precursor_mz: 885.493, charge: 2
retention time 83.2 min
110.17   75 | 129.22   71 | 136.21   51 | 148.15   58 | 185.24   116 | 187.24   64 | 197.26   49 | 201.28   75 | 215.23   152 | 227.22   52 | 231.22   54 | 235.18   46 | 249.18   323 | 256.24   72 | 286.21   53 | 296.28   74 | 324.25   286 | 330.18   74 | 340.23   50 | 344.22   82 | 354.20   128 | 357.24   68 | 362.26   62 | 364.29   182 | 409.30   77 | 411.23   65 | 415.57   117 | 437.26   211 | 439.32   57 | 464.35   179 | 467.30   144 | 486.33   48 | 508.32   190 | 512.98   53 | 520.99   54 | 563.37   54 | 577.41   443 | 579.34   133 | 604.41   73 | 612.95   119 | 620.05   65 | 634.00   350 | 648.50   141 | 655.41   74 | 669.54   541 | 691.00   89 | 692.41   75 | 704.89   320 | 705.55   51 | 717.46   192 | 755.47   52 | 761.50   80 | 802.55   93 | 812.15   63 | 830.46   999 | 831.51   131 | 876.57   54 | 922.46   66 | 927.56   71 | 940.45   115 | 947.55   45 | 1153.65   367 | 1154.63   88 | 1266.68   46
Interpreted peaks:
ion	m/z
b(7)	830.46
b(12)^2+	669.54
b(10)^2+	577.41
b(10)	1153.65
b(11)^2+	634.00
y(2)	249.18
b(13)^2+	704.89
b(6)	717.46
b(3)	364.29
b(8)^2+	464.35
b(7) 13C	831.51
y(9)	940.45
a(7)	802.55
b(10) 13C	1154.63
y(3)-H2O	344.22
b(14)^2+	761.50
Imm-H	110.17
b(8)	927.56
y(9)-H2O	922.46
y(3)	362.26
y(1)	148.15
y(2)-H2O	231.22
precursor-H2O^2+	876.57
b(2)	227.22
y(5)-H2O	486.33
b(11)	1266.68
Putative peptide: IIHPQQIPPEIAALTE (very strong)
PTMs: none | Matched intensity: 60% | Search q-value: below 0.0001 | Stretches of unproven order: P4-Q6, P9-E10

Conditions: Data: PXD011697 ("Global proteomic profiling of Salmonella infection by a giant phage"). Source species: Salmonella phage SPN3US. Protein digestion was performed with trypsin. MS/MS acquired on Orbitrap Fusion Lumos. Fragment tolerance: 0.5 m/z.